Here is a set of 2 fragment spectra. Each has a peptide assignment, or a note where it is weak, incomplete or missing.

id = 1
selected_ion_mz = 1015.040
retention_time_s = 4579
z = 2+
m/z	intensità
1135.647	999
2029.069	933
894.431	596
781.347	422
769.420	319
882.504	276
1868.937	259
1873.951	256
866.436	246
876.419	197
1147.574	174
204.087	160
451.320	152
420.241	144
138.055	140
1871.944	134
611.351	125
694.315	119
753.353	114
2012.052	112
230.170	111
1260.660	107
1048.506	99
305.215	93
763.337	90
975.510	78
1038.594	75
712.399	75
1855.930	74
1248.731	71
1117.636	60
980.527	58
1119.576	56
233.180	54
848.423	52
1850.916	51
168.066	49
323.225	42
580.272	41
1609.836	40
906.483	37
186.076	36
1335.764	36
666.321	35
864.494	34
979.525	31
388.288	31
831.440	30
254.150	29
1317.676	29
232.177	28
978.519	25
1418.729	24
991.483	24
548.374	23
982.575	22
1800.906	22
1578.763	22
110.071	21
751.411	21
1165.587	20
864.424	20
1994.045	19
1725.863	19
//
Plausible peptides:
- (tmtpro)-DC(cam)NSLPGVLGTC(cam)K(tmtpro): about even, 50%
- (tmtpro)-DC(cam)NSIPGVLGTC(cam)K(tmtpro): about even, 50%
The I/L forms fit the peaks equally well.
Neutral mass: 2028.065 Da
Assigned peaks (top candidate): 254.150 is int(PGV) | 305.215 is whole tag | 420.241 is b1 | 451.320 is y1 | 580.272 is b2 | 611.351 is y2 | 666.321 is a3 | 694.315 is b3 | 712.399 is y3 | 751.411 is y4-H2O | 753.353 is a4 | 763.337 is b4-H2O | 769.420 is y4 | 781.347 is b4 | 864.494 is y5-H2O | 866.436 is a5 | 876.419 is b5-H2O | 882.504 is y5 | 894.431 is b5 | 991.483 is b6 | 1038.594 is y7 | 1048.506 is b7 | 1117.636 is y8-H2O | 1119.576 is a8 | 1135.647 is y8 | 1147.574 is b8 | 1248.731 is y9 | 1260.660 is b9 | 1317.676 is b10 | 1335.764 is y10 | 1418.729 is b11 | 1578.763 is b12 | 1609.836 is y12 | 2029.069 is precursor

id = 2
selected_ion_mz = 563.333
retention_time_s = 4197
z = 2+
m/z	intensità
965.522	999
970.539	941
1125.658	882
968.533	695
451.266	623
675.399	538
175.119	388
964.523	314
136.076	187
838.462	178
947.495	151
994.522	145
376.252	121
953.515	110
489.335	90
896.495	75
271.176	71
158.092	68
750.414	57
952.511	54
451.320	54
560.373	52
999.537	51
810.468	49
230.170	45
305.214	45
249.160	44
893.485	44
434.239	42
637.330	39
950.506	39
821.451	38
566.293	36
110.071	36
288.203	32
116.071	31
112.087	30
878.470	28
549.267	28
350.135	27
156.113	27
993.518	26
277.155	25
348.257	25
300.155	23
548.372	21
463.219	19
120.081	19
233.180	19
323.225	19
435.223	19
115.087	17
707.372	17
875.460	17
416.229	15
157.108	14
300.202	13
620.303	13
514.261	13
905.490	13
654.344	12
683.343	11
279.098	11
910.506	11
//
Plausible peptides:
- (tmtpro)-AIADYLR: about even, 50%
- (tmtpro)-ALADYIR: about even, 50%
The I/L forms fit the peaks equally well.
Neutral mass: 1124.651 Da
Assigned peaks (top candidate): 112.087 is immonium R-NH3 | 136.076 is immonium Y | 157.108 is y1-H2O | 158.092 is y1-NH3 | 175.119 is y1 | 271.176 is y2-NH3 | 288.203 is y2 | 300.155 is int(IAD) | 305.214 is whole tag | 348.257 is a1 | 350.135 is int(ADY) | 376.252 is b1 | 434.239 is y3-NH3 | 451.266 is y3 | 463.219 is int(IADY) | 489.335 is b2 | 549.267 is y4-NH3 | 560.373 is b3 | 566.293 is y4 | 620.303 is y5-NH3 | 637.330 is y5 | 675.399 is b4 | 750.414 is y6 | 810.468 is a5 | 838.462 is b5 | 1125.658 is precursor

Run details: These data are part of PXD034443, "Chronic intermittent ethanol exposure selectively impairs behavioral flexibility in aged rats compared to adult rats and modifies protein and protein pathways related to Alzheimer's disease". The sample originates from Rattus norvegicus. Recorded for this sample: material: hippocampus; time: young adult (8 weeks old at start); tmt mix: ethanol gavage and water gavage rats; fraction: 6. Protease for the digest: trypsin. Acquired on Q Exactive HF.